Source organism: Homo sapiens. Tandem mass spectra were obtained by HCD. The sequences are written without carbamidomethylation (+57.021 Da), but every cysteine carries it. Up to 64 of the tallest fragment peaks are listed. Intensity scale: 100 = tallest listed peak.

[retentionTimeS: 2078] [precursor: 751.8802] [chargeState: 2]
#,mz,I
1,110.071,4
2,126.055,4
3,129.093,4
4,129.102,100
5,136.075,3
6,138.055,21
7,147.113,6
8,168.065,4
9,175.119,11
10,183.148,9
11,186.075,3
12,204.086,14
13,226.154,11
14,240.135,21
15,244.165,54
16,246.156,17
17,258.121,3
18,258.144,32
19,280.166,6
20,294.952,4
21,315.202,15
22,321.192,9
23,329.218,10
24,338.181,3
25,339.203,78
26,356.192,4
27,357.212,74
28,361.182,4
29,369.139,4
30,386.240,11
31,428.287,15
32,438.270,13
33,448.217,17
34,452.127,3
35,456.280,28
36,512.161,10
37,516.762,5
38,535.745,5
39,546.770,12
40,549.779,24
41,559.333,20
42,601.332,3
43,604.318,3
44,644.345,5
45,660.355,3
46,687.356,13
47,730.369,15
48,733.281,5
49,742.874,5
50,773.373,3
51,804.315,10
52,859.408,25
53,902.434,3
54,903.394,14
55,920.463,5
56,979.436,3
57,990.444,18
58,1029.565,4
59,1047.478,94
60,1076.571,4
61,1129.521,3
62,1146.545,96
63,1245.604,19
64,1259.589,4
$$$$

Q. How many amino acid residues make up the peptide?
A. Residues: 14.

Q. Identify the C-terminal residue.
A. That is lysine (K).

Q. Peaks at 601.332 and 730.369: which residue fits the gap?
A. The residue mass of glutamate (E) is 129.043, which matches the gap of 129.037.

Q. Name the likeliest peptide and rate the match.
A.
  EKVVGMEESQAAPK	99%

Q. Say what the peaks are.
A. y1-H2O (129.102) | y1 (147.113) | y2-H2O (226.154) | b2-H2O (240.135) | y2 (244.165) | b2 (258.144) | y3 (315.202) | a3 (329.218) | b3-H2O (339.203) | b3 (357.212) | y4 (386.240) | a4 (428.287) | b4-H2O (438.270) | b4 (456.280) | y6 (601.332) | b6 (644.345) | y13(2+) (687.356) | y7 (730.369) | parent-H2O(2+) (742.874) | b7 (773.373) | y8 (859.408) | b8 (902.434) | y9 (990.444) | y10 (1047.478) | y11-NH3 (1129.521) | y11 (1146.545) | y12 (1245.604) | b12 (1259.589)

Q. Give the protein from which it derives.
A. Protein phosphatase Slingshot homolog 3 (SSH3, Q8TE77), residues 510 to 523.

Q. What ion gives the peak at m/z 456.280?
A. The peak at m/z 456.280 is b4: the first 4 residues (EKVV), charge 1+.